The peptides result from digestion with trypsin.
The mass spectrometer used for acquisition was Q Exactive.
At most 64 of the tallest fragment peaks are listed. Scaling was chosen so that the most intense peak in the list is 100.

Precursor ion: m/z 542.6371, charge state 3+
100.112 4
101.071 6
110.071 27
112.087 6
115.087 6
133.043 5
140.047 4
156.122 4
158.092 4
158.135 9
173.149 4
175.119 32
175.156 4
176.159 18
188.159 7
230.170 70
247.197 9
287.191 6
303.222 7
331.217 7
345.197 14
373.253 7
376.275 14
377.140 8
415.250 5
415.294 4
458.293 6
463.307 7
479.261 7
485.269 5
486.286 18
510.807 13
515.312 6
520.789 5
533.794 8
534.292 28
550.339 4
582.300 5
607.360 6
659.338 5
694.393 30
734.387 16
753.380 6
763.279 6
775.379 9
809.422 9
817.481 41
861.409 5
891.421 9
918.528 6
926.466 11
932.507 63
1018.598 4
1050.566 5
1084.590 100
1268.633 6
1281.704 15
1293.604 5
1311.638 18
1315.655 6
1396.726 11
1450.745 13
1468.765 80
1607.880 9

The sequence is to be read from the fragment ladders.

The precursor is at m/z 542.6371, its charge is 3+, and its neutral mass is 1624.889 Da.

With water plus a proton (19.018) as the starting point, the y ladder from the C-terminus reads:
y1 376.275: +357.257 = K(+229.16)
y2 463.307: +87.032 = S
y3 550.339: +87.032 = S
y4 607.360: +57.021 = G
y5 694.393: +87.033 = S
y6 809.422: +115.029 = D
y8 1281.704: +472.282 = maybe D + K(+229.16); order not shown
The gap from the last y ion to the whole peptide (MH+) is 344.19, which corresponds to D with the terminal +229.16

b ions read from the N-terminal end; the starting point is a proton (1.007):
b1 345.197: +344.190 = D with the terminal +229.16
b3 817.481: +472.284 = maybe D + K(+229.16); order not shown
b4 932.507: +115.026 = D

These singly charged ions give only part of the sequence: (+229.16)-D<472.284>DSGSSK(+229.16).

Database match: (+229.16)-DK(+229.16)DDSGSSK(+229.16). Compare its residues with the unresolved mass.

K(+229.16)D accounts for the 472.284 gap (calc. 472.285).
Whole peptide: calculated 1624.888 Da, measured 1624.889.

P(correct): 0.99
Peak assignments:
230.170 intact tag
932.507 b4
817.481 b3
694.393 y5
1281.704 y8
345.197 b1
376.275 y1
809.422 y6
463.307 y2
607.360 y4
582.300 b7++
550.339 y3